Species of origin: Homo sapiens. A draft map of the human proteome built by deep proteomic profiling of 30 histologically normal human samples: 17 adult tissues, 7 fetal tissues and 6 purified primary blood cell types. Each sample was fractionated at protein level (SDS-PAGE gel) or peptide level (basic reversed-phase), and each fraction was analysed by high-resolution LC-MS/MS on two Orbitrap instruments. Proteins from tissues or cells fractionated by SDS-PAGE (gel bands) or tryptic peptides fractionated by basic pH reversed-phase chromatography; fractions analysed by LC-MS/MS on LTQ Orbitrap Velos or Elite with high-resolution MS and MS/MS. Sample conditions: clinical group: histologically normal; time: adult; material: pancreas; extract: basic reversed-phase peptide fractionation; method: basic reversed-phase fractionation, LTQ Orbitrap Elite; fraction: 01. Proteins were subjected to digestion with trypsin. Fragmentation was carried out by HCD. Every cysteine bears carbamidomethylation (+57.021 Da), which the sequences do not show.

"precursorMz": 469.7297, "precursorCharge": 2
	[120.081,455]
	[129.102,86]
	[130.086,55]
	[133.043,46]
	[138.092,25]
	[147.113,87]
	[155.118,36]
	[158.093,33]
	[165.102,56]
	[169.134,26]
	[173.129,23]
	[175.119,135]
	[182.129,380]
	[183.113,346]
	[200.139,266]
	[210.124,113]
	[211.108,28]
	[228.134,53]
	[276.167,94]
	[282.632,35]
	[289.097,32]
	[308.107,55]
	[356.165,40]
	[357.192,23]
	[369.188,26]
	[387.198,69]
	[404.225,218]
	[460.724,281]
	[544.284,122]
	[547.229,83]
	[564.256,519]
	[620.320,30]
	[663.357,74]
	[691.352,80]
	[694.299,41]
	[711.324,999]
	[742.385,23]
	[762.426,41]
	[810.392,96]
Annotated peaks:
y(1)	175.119
y(2)	276.167
y(3)	404.225
y(4)	564.256
y(4)²⁺	282.632
y(5)	711.324
y(5)²⁺	356.165
y(6)	810.392
b(2)	228.134
y(1)-NH3	158.093
y(3)-NH3	387.198
y(4)-NH3	547.229
y(5)-NH3	694.299
b(2)-H2O	210.124
b(2)-NH3	211.108
b(3)-H2O	357.192
a(2)	200.139
p-H2O²⁺	460.724
int. CQ	289.097
int. FC	308.107
imm(F)	120.081
imm(C(cam))	133.043
Leading candidate: QVFCQTR
Chance of being right: 0.99
Modified residues: only the fixed ones | Molecular formula: C39H63N13O12S | Theoretical neutral mass: 937.4440 Da | Source protein: ADAMTS-like protein 1 (ADAMTSL1, Q8N6G6) | Neutral mass: 937.445 Da | Order taken from the database: none